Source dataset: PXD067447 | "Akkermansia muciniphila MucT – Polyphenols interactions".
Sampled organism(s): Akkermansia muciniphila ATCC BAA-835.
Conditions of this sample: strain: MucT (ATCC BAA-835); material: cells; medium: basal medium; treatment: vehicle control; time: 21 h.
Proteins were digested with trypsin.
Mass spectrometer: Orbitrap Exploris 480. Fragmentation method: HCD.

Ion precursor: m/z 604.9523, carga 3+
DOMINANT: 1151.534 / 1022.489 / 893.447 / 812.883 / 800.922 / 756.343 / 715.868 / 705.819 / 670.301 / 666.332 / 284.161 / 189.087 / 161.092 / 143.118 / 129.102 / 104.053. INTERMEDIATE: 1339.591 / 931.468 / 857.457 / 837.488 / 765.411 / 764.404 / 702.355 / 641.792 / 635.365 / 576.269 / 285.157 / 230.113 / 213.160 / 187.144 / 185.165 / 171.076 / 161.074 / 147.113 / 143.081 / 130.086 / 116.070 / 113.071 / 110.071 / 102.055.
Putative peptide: STLTAGMEEEEFRNAK
How sure: firm, 99%
Competing matches: n/a
Error: -0.5 ppm
Explained intensity: 66%
Bond coverage: 11 of 15
Source protein: Capsular exopolysaccharide family (Amuc_1413, B2UKW3)
Residues: 218-233
Organism: Akkermansia muciniphila
Order taken from the database: S1-T2, F12-A15
Assignments:
147.113  y1
635.365  y5
764.404  y6
893.447  y7
1022.489  y8
1151.534  y9
576.269  y9 2+
641.792  y10 2+
1339.591  y11
670.301  y11 2+
705.819  y12 2+
756.343  y13 2+
812.883  y14 2+
189.087  b2
129.102  y1-H2O
130.086  y1-NH3
171.076  b2-H2O
284.161  b3-H2O
161.092  a2
230.113  internal TAG
102.055  immonium E
104.053  immonium M